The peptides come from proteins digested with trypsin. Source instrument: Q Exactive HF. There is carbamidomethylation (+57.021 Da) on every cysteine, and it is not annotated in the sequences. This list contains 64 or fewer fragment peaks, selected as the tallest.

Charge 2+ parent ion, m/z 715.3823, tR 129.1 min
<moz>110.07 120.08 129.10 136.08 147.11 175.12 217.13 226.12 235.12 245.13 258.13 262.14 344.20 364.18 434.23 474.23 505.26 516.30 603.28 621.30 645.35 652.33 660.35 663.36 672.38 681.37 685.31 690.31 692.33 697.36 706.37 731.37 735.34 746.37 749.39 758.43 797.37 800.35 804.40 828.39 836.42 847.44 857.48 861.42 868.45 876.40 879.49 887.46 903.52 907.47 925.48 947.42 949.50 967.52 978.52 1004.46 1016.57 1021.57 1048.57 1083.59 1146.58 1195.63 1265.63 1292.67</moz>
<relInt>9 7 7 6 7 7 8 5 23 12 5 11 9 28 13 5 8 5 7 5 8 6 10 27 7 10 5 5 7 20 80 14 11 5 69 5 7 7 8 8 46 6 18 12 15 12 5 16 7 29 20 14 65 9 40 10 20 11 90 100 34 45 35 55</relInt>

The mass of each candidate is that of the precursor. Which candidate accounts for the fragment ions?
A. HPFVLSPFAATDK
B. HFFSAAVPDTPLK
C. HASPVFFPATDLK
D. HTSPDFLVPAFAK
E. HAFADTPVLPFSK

Option: A; peptide: HPFVLSPFAATDK.

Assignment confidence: near certain, 99%
Assignments:
110.07 immonium H
120.08 immonium F
129.10 y1-H2O+
147.11 y1+
217.13 int(PF-CO)
235.12 b2+
245.13 int(PF)
262.14 y2+
344.20 int(PFV)
364.18 b3-H2O+
434.23 y4+
505.26 y5+
652.33 y6+
663.36 b6-H2O+
681.37 b6+
706.37 precursor-H2O++
731.37 y7-H2O+
749.39 y7+
836.42 y8+
907.47 b8-H2O+
925.48 b8+
949.50 y9+
978.52 b9-H2O+
1048.57 y10+
1195.63 y11+
1265.63 b12-H2O+
1292.67 y12+